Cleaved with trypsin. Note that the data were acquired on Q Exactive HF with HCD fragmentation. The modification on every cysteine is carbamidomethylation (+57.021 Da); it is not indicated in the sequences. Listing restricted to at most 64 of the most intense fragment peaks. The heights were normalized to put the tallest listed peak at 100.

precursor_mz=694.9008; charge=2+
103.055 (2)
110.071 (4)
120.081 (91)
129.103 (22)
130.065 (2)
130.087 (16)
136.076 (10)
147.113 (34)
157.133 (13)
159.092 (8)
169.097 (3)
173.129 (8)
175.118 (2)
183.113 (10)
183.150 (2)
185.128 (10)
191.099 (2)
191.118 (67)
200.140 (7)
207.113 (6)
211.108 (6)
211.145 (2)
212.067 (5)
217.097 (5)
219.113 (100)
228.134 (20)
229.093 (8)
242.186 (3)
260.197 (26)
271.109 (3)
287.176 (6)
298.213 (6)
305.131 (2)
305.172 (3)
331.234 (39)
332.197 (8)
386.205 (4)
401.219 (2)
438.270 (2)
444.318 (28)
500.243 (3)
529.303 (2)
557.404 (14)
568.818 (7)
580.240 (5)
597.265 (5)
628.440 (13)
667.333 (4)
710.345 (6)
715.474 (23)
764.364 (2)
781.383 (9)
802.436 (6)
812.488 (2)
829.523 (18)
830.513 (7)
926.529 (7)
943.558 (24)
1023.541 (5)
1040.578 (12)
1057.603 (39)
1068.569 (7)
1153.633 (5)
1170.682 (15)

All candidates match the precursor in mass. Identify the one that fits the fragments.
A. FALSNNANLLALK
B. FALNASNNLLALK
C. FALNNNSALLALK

Answer C: FALNNNSALLALK. Matches among the b and y ions: 10 for A, 11 for B and 14 for C.

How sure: 99%
Peaks accounted for:
  147.11 y1
  260.20 y2
  331.23 y3
  444.32 y4
  557.40 y5
  628.44 y6
  715.47 y7
  829.52 y8
  943.56 y9
  1057.60 y10
  529.30 y10^2+
  1170.68 y11
  219.11 b2
  332.20 b3
  129.10 y1-18
  130.09 y1-17
  242.19 y2-18
  812.49 y8-17
  926.53 y9-17
  1040.58 y10-17
  191.12 a2
  157.13 AL-28 internal
  185.13 AL internal
  200.14 LN-28 internal
  228.13 LN internal
  229.09 NN internal
  298.21 ALL internal
  386.21 NSAL internal
  120.08 immonium F